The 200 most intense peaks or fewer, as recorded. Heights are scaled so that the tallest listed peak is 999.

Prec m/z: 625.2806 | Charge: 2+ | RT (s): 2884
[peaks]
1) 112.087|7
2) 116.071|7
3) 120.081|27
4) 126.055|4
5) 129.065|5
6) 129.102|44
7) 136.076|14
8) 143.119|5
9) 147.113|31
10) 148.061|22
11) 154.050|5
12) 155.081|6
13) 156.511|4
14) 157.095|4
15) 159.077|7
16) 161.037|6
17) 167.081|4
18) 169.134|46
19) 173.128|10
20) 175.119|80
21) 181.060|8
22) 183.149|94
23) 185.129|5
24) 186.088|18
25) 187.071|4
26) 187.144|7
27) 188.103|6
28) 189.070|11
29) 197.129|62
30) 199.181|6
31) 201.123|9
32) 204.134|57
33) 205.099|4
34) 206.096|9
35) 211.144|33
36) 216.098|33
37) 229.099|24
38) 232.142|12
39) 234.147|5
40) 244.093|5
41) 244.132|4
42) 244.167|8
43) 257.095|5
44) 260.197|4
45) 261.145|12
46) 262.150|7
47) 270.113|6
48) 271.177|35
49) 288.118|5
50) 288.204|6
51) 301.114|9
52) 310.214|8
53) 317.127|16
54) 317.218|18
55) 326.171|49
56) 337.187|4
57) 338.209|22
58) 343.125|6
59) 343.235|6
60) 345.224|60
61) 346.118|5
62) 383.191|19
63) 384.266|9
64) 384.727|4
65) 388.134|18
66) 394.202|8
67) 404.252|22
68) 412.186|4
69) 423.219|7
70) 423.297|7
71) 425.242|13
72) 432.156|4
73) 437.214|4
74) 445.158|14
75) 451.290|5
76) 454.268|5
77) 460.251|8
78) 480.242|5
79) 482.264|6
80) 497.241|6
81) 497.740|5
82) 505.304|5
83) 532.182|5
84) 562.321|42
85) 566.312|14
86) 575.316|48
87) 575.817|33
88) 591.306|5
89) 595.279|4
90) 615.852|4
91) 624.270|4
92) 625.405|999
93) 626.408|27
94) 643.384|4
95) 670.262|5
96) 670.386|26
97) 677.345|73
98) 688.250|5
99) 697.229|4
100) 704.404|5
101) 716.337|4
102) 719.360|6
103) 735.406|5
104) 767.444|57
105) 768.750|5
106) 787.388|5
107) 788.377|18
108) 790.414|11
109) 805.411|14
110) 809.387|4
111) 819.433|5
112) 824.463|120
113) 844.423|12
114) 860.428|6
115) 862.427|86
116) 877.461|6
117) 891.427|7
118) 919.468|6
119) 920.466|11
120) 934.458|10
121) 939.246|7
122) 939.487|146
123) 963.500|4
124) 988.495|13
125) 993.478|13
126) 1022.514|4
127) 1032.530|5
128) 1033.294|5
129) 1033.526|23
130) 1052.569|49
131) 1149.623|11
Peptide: C[Pyro-carbamidomethyl]IMGQDGTSLGK, probability 0.75
Precursor neutral mass: 1248.547 Da
Assignments: 129.102 y1-H2O, 147.113 y1, 204.134 y2, 229.099 a2, 257.095 b2, 301.114 internal-GQD, 317.127 internal-MGQ, 317.218 y3, 388.134 b3, 394.202 y8-H2O++, 404.252 y4, 432.156 internal-MGQD, 445.158 b4, 497.241 y10++, 497.740 y10++ isotope, 505.304 y5, 562.321 y6, 677.345 y7, 688.250 b6, 787.388 y8-H2O, 788.377 y8-NH3, 805.411 y8, 844.423 y9-H2O, 862.427 y9, 993.478 y10

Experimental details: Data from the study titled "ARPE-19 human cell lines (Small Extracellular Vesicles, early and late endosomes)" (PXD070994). The specimen is from Homo sapiens. Conditions of this sample: strain: ARPE-19; material: late endosomes; genotype: wild type. Proteolysis was carried out with trypsin. The experiment used Q Exactive HF as its mass spectrometer.